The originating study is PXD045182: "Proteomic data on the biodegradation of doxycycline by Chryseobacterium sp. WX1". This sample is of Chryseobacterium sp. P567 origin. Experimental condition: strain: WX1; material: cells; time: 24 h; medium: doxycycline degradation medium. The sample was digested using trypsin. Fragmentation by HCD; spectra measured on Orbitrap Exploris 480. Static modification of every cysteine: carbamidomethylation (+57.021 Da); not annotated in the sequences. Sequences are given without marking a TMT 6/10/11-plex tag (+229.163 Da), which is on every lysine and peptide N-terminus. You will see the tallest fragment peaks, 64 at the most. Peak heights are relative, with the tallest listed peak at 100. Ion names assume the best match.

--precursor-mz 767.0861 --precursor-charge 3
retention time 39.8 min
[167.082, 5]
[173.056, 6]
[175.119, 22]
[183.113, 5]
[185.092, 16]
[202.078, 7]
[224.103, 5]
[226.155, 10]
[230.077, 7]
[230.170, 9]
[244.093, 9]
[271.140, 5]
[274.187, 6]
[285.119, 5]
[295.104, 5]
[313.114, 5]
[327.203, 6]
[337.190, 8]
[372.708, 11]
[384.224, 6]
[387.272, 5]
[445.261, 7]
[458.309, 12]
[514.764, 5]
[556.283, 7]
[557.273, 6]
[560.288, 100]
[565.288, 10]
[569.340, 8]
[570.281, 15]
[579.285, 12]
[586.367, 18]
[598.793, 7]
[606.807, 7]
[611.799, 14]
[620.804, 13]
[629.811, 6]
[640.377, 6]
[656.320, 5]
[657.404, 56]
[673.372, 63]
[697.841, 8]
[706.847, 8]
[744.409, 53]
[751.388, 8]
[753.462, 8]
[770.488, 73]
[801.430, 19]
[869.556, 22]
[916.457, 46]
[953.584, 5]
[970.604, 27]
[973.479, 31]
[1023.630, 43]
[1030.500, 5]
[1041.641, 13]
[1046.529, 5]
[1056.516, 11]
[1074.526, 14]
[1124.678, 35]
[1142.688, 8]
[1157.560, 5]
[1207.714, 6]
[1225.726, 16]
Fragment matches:
  167.082 TT(-18.01)-H2O internal
  173.056 GD internal
  175.119 y1
  185.092 TT(-18.01) internal
  230.077 ND internal
  230.170 whole tag
  244.093 AGD internal
  271.140 AQA internal
  274.187 y2
  384.224 LAQA internal
  387.272 y3
  445.261 b2
  458.309 y4
  560.288 b3
  569.340 y5-NH3
  586.367 y5
  640.377 y6-NH3
  657.404 y6
  673.372 b4
  744.409 b5
  753.462 y7-NH3
  770.488 y7
  801.430 b6
  869.556 y8
  916.457 b7
  953.584 y9-NH3
  970.604 y9
  973.479 b8
  1023.630 y10-H2O
  1041.641 y10
  1046.529 a9
  1056.516 b9-H2O
  1074.526 b9
  1124.678 y11-H2O
  1142.688 y11
  1157.560 b10
  1207.714 y12-H2O
  1225.726 y12
Interpretation: TNDIAGDGTT(-18.01)TATVLAQAIVR
Posterior probability: 0.70
Runners-up: TNDIAGDGTTT(-18.01)ATVLAQAIVR, 0.15
Observed mass: 2298.236 Da